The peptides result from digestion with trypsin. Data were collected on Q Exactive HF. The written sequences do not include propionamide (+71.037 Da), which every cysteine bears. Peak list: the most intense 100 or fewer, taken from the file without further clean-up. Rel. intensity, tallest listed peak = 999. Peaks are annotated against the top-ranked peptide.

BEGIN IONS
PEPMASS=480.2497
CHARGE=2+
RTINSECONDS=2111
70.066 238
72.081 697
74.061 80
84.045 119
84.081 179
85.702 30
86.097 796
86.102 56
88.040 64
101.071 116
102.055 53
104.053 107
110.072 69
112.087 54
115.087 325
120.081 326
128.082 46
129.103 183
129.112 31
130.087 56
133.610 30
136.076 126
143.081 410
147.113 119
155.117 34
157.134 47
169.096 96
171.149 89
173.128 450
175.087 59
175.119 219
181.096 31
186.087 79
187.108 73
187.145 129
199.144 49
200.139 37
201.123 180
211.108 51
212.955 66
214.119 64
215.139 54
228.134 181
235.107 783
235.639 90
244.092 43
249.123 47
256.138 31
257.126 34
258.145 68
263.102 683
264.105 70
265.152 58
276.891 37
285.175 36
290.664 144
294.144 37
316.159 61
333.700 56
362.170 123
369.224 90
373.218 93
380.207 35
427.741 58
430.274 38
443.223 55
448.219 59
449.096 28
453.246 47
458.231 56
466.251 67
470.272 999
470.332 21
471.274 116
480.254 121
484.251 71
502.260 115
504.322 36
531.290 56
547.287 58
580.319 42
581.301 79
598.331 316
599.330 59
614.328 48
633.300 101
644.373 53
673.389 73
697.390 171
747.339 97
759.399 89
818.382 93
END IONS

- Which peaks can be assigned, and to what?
  175.12 y1 +R, 373.22 y3 +PT, 470.27 y4 +P, 235.64 y4++, 598.33 y5 +Q, 697.39 y6 +V, 263.10 b2 +DF, 362.17 b3 +V, 453.25 y4-NH3, 580.32 y5-H2O, 581.30 y5-NH3, 290.66 y5-H2O++, 88.04 a1, 235.11 a2, 200.14 internal VQ-CO, 228.13 internal VQ, 70.07 Imm-P, 72.08 Imm-V, 74.06 Imm-T, 84.05 Imm-Q-NH3, 101.07 Imm-Q, 112.09 Imm-R-NH3, 120.08 Imm-F, 129.11 Imm-R, 264.11 b2 iso1, 471.27 y4 iso1, 599.33 y5 iso1

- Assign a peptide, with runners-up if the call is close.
  DFVQPPTR
P(correct): 99%
Close rivals: n/a